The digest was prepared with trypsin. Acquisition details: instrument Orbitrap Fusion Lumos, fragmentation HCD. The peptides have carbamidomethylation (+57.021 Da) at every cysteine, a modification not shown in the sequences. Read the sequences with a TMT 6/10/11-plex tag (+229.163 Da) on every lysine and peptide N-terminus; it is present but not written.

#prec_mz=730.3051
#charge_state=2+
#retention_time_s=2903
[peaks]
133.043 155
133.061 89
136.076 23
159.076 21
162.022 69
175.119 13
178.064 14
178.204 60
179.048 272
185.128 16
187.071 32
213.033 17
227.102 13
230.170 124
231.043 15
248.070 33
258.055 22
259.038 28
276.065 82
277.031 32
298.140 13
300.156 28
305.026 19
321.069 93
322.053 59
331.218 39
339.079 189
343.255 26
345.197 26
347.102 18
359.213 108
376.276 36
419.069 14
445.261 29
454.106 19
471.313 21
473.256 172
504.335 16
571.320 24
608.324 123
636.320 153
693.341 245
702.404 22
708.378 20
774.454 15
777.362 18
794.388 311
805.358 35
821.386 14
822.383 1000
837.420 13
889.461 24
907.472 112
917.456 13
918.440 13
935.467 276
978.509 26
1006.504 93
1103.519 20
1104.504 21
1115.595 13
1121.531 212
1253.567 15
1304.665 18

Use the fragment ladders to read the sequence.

A precursor at m/z 730.3051 with charge 2+ means a neutral mass of 1458.596 Da.

y series, read from the C-terminus, beginning at water plus a proton (19.018):
y1 179.048: +160.030 = C(+57.02)
y2 339.079: +160.031 = C(+57.02)
y3 454.106: +115.027 = D
How far from the last y ion to MH+? 1005.50 = an unread stretch

b series, N-terminal residue first, counted from a proton (1.007):
b1 359.213: +358.206 = E with the terminal +229.16
b2 473.256: +114.043 = N
b3 636.320: +163.064 = Y
b4 693.341: +57.021 = G
b5 822.383: +129.042 = E
b6 935.467: +113.084 = L/I
b7 1006.504: +71.037 = A
b8 1121.531: +115.027 = D
MH+ - H2O - last b ion: 320.06 = perhaps C(+57.02) + C(+57.02)

ENYGELADCC is the matched peptide, and its calculated mass is 1458.596 Da. Telling L from I takes more than these masses.

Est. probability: 0.99
Peak labels: y1 +C = 179.048, y2 +C = 339.079, y3 +D = 454.106, b1 +E = 359.213, b2 +N = 473.256, b3 +Y = 636.320, b4 +G = 693.341, b5 +E = 822.383, b6 +L = 935.467, b7 +A = 1006.504, b8 +D = 1121.531, y2-18 = 321.069, b5-17 = 805.358, b6-18 = 917.456, b6-17 = 918.440, b8-18 = 1103.519, b8-17 = 1104.504, a1 = 331.218, a2 = 445.261, a3 = 608.324, a5 = 794.388, a6 = 907.472, a7 = 978.509, int. GE-28 = 159.076, int. LA = 185.128, int. GE = 187.071, int. DC-28 = 248.070, int. DC = 276.065, int. GEL = 300.156, int. ADC = 347.102, C(cam) immonium = 133.043, Y immonium = 136.076, whole tag = 230.170